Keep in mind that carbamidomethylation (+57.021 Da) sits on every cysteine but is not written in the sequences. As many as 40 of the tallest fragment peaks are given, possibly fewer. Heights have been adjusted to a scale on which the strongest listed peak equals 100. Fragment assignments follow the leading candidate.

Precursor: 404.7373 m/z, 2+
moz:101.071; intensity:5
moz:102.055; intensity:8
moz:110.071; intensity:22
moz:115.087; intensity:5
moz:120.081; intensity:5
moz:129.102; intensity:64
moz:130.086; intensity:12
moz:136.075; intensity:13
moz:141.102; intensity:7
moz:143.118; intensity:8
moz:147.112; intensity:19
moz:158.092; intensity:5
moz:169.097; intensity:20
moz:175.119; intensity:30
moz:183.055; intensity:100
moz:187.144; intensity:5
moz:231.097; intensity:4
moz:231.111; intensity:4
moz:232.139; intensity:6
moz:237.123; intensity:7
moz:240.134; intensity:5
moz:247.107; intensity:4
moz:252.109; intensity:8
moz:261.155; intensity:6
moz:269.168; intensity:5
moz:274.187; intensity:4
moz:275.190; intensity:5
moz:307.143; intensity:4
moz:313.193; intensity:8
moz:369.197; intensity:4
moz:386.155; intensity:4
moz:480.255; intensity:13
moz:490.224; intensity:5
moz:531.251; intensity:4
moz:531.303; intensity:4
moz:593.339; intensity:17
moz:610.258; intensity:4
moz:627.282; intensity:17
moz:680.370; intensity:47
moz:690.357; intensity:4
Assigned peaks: 136.075: imm(Y), 158.092: y1-NH3, 175.119: y1, 480.255: y4, 593.339: y5, 680.370: y6
What it could be:
1. KSLYAAR (98%)
Elemental formula: C36H61N11O10 | Precursor error: -0.3 ppm | Explained intensity: 24% | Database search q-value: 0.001 | Measured neutral mass: 807.460 Da

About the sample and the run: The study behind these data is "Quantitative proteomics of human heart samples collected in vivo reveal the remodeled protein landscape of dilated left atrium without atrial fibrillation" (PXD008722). Sampled organism(s): Homo sapiens. Conditions of this sample: material: right atrium biopsy; clinical group: mitral valve regurgitation; fraction: 2. Enzyme: trypsin. The peptide ions were fragmented by HCD; the mass spectrometer was Q Exactive.